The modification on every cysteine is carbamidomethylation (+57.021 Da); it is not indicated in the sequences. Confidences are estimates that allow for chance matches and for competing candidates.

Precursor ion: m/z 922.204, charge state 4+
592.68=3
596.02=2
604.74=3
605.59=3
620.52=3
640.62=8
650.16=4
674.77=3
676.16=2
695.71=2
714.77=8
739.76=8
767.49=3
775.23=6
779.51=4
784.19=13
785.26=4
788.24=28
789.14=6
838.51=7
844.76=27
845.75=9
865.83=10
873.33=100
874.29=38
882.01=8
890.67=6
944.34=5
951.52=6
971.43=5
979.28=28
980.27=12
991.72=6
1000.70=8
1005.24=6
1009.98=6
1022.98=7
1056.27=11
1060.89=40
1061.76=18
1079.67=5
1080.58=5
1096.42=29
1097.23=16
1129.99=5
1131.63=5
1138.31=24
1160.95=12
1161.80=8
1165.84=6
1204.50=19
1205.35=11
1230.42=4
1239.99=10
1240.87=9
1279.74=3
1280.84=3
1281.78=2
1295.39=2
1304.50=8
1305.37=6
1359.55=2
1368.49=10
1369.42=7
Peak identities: 844.76 [y14++], 873.33 [y15++], 979.28 [y17++], 1060.89 [y18++], 1096.42 [y19++], 1160.95 [y20++], 1204.50 [y21++], 1239.99 [y22++], 1304.50 [y23++], 1368.49 [y24++], 767.49 [b7+], 1279.74 [b12+], 865.83 [b16++], 971.43 [b18++]
Rank 1: FQSSAVM[Oxidation]ALQEASEAYLVGLFEDTNLCAIHAKR [99%]
Modified residues: oxidation on M7
Calculated mass: 3684.7916 Da
Share of listed intensity explained: 44%
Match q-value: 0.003
Source protein: Histone H3.2 (H3-I, P84229)
Location: 85-117
Taxon: Gallus gallus
Neutral mass: 3684.787 Da
Residues whose order the peaks leave open: F1-M7, A8-L9, L17-V18, L20-R33

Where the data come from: Organism of origin: Gallus gallus. SILAC labelling (Arg10, Lys8), chromosome scaffold isolation; LC-MS/MS on LTQ Orbitrap Velos with CID and ion trap MS2. enzyme=trypsin. Spectra were acquired on LTQ Orbitrap Velos. Low-resolution MS/MS; allow 0.5 m/z on fragment masses.